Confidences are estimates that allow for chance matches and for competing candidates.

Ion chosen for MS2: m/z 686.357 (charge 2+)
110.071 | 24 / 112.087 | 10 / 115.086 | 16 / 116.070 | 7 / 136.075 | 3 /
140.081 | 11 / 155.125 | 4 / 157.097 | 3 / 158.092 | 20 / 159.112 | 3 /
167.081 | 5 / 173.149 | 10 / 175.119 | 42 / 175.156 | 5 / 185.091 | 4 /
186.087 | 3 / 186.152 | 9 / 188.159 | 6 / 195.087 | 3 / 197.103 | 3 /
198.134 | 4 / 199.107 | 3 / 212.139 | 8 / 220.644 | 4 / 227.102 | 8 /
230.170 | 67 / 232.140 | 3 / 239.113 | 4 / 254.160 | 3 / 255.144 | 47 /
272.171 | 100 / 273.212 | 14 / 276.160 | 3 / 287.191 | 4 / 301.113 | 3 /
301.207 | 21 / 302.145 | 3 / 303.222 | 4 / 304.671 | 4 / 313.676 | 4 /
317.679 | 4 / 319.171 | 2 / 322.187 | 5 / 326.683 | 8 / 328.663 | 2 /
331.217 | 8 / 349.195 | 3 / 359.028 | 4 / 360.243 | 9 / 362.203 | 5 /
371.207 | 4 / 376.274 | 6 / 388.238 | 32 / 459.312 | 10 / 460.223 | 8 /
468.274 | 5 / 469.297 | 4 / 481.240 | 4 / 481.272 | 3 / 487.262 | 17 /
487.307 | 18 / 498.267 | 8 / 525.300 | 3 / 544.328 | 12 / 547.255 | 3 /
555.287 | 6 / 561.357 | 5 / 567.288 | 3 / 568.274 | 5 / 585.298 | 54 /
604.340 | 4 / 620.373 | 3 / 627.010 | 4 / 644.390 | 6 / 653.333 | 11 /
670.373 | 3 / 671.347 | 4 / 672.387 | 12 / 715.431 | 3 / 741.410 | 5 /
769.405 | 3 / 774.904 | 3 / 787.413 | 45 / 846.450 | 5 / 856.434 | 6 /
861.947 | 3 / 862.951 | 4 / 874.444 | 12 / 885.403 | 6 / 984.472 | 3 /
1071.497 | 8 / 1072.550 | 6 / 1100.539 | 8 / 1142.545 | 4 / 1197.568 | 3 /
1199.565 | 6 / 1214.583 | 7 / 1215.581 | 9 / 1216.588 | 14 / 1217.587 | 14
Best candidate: (+229.16)-ASVGQDSPEPR [near certain]
Modifications: a TMT 6/10/11-plex tag on the N-terminus
Formula: C54[13C]4H95N16[15N]O21
Calculated monoisotopic mass: 1370.6993 Da
Bond coverage: 9 of 10
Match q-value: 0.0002
Source protein: Plexin domain-containing protein 2 (PLXDC2, Q6UX71)
Location: 80-90
Protein's organism: Homo sapiens
What each peak is:
mz,ion
112.087,imm. R-NH3
157.097,int. VG
158.092,y1-NH3+
167.081,int. SP-H2O
175.119,y1+
185.091,int. SP
186.087,int. GQ
199.107,int. PE-CO
227.102,int. PE
230.170,tag ion
254.160,y2-H2O+
255.144,y2-NH3+
272.171,y2+
273.212,a1+
301.113,int. GQD
301.207,b1+
360.243,a2+
388.238,b2+
459.312,a3+
469.297,b3-H2O+
481.240,y4-NH3+
487.307,b3+
498.267,y4+
544.328,b4+
567.288,y5-H2O+
568.274,y5-NH3+
585.298,y5+
644.390,a5+
672.387,b5+
769.405,b6-H2O+
787.413,b6+
846.450,a7+
856.434,b7-H2O+
874.444,b7+
885.403,y8+
984.472,y9+
1071.497,y10+
1072.550,a9+
1100.539,b9+

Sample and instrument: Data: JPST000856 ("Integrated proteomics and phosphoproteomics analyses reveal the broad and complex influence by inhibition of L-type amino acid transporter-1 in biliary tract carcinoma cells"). Organism of origin: Homo sapiens. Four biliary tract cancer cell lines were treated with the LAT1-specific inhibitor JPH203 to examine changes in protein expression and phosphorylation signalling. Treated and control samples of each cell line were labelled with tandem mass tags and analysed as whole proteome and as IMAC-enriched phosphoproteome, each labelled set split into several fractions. The sample: strain: KKU-055; material: biliary tract cancer cells; extract: whole proteome. The sample was digested using trypsin. What were the spectra measured on? Q Exactive.